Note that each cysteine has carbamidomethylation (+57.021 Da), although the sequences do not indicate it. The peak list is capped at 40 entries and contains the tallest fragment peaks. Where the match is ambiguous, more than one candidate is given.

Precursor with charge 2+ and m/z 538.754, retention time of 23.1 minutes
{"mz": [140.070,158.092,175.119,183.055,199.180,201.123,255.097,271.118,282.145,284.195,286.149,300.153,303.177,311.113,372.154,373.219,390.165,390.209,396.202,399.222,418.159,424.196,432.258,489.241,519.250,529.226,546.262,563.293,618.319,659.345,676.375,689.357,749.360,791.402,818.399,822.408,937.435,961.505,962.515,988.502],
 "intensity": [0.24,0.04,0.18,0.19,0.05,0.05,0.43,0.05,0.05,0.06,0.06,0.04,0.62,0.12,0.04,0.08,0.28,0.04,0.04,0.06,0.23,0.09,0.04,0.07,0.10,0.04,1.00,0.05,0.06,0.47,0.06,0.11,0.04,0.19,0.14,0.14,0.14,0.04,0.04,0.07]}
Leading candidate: [Acetyl]-PDYLGADQR
Confidence: high
Close rivals: none
Formula: C46H69N13O17
Calculated mass: 1075.4934 Da
Share of listed intensity explained: 67%
Cleavages seen: 7 of 8
Source protein: 26S proteasome regulatory subunit 7 (PSMC2, P35998)
Taxon: Homo sapiens
Measured neutral mass: 1075.493 Da
Order not fixed by the main ion series: A6-D7
Peak assignments:
m/z 546.262: y(5)
m/z 303.177: y(2)
m/z 659.345: y(6)
m/z 255.097: b(2)
m/z 390.165: a(3)
m/z 140.070: b(1)
m/z 418.159: b(3)
m/z 175.119: y(1)
m/z 822.408: y(7)
m/z 937.435: y(8)
m/z 489.241: y(4)
m/z 286.149: y(2)-NH3
m/z 158.092: y(1)-NH3

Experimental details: The sample material stems from Homo sapiens. Conditions of this sample: run type: fraction series; strain: Jurkat; material: cell lysate; extract: ubiquitinated peptides (COFRADIC enrichment); method: Q Exactive. The protease used was trypsin. Tandem mass spectra were obtained by HCD.